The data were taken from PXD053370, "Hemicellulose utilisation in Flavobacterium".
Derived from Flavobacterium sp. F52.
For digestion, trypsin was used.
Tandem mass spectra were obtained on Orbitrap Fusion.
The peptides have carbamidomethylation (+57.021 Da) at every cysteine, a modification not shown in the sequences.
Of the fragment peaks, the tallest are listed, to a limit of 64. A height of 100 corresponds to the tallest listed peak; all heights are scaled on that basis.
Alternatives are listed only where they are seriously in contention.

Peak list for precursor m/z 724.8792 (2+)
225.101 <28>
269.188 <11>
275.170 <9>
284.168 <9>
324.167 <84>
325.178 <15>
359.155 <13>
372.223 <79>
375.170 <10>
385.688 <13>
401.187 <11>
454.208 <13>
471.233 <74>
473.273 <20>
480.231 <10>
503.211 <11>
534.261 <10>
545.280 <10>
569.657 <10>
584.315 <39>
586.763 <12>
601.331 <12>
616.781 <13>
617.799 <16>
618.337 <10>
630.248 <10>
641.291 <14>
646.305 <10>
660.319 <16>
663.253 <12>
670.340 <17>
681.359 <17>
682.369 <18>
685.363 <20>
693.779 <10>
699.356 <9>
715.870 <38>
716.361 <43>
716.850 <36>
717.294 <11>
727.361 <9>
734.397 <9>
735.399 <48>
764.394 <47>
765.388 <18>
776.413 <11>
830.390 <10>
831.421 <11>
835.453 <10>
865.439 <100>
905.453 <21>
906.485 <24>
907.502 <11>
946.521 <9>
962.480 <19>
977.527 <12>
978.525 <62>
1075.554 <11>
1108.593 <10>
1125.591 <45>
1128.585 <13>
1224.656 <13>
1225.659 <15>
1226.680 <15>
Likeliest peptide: SHVFITYQTPQK
Chance of being right: 99%
Modified residues: none | Chemical formula: C67H101N17O19 | Calculated mass: 1447.7460 Da | Error: -1.5 ppm | Share of listed intensity explained: 55% | Bond coverage: 10 of 11 | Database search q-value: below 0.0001 | Precursor neutral mass: 1447.744 Da
Assignments:
| m/z | ion |
|---|---|
| 225.101 | b2 |
| 275.170 | y2 |
| 324.167 | b3 |
| 372.223 | y3 |
| 471.233 | b4 |
| 473.273 | y4 |
| 480.231 | b8-NH3^2 |
| 584.315 | b5 |
| 601.331 | y5 |
| 681.359 | y11^2 |
| 685.363 | b6 |
| 715.870 | precursor-H2O^2 |
| 716.361 | precursor-NH3^2 |
| 764.394 | y6 |
| 865.439 | y7 |
| 978.525 | y8 |
| 1125.591 | y9 |
| 1224.656 | y10 |
| 1225.659 | y10 M+1 |